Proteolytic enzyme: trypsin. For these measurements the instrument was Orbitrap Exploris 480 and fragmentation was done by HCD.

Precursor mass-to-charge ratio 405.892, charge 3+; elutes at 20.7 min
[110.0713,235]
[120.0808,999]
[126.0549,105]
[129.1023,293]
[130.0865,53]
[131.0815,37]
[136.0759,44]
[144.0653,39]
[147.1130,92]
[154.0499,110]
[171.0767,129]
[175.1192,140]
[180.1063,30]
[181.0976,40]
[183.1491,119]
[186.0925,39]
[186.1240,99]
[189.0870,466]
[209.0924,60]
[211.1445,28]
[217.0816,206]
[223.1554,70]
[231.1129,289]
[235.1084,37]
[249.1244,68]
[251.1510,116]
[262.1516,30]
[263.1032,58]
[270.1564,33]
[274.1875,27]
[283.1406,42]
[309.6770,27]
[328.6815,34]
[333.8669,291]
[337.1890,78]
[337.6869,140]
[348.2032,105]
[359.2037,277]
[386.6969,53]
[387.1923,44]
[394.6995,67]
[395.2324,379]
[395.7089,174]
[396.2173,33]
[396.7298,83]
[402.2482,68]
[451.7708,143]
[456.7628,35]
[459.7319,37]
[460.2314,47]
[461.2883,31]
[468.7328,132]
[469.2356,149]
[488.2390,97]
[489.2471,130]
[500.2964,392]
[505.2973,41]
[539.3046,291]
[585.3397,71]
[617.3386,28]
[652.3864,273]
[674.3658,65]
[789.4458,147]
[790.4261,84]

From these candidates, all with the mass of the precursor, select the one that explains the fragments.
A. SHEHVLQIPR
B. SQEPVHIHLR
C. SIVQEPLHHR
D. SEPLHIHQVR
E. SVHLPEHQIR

Candidate D. Match counts for b and y ions: 1 for A, 1 for B, 1 for C, 11 for D and 1 for E.

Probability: 99%
Peak identities: 175.12 (y1+); 274.19 (y2+); 402.25 (y3+); 539.30 (y4+); 270.16 (y4++); 652.39 (y5+); 789.45 (y6+); 395.23 (y6++); 451.77 (y7++); 500.30 (y8++); 333.87 (y8+++); 217.08 (b2+); 189.09 (a2+); 348.20 (internal-PLH); 461.29 (internal-PLHI); 110.07 (immonium H)